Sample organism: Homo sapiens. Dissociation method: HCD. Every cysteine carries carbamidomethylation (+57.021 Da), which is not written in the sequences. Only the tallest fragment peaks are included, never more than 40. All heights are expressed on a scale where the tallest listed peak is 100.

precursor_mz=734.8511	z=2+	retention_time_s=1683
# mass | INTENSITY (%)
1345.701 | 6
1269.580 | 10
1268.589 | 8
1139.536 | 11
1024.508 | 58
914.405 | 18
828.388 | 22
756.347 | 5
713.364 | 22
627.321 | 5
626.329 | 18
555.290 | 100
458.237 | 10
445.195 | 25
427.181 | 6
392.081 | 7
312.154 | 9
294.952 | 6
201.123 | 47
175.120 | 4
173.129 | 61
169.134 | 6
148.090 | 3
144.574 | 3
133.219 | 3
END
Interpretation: TVEDPVDSAPPGQ(deam)R, 99%
Elemental formula: C61H97N17O25
Theoretical neutral mass: 1467.6842 Da
Precursor error: +2.4 ppm
Explained intensity: 90%
Source protein: Mitotic interactor and substrate of PLK1 (MISP, Q8IVT2)
Observed mass: 1467.688 Da
Interpreted peaks:
555.290  y5
173.129  a2
1024.508  y10
201.123  b2
445.195  b4
713.364  y7
828.388  y8
626.329  y6
914.405  b9
1139.536  y11
458.237  y4
312.154  b3-18
1268.589  y12
427.181  b4-18
756.347  b7
175.120  y1